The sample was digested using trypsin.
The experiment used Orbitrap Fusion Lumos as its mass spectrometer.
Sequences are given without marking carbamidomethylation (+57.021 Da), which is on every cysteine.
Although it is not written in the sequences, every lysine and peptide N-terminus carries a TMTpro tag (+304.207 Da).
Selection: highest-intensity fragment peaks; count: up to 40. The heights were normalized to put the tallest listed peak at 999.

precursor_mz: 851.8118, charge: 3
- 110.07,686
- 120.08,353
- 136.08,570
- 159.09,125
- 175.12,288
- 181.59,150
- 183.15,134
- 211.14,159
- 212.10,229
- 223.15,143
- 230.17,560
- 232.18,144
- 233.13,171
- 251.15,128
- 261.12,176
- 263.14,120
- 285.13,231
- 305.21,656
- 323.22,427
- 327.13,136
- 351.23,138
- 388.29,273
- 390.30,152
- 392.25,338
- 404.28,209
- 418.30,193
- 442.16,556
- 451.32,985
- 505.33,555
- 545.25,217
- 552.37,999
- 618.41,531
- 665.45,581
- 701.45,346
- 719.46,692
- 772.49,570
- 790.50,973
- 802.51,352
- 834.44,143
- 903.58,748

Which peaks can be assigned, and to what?
552.37 y2, 451.32 y1, 790.50 b5, 903.58 b6, 719.46 b4, 110.07 imm. H, 305.21 whole tag, 665.45 y3, 136.08 imm. Y, 772.49 b5-H2O, 442.16 PNDD internal, 505.33 b2, 618.41 b3, 120.08 imm. F, 802.51 y4, 701.45 b4-H2O, 392.25 b1, 285.13 FH internal, 212.10 PN internal, 545.25 PYFH internal, 261.12 PY internal, 233.13 PY-CO internal, 211.14 IP internal, 223.15 HI-CO internal, 327.13 PND internal, 183.15 IP-CO internal, 251.15 HI internal

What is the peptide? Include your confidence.
SILTAIPNDDPYFHITK (high)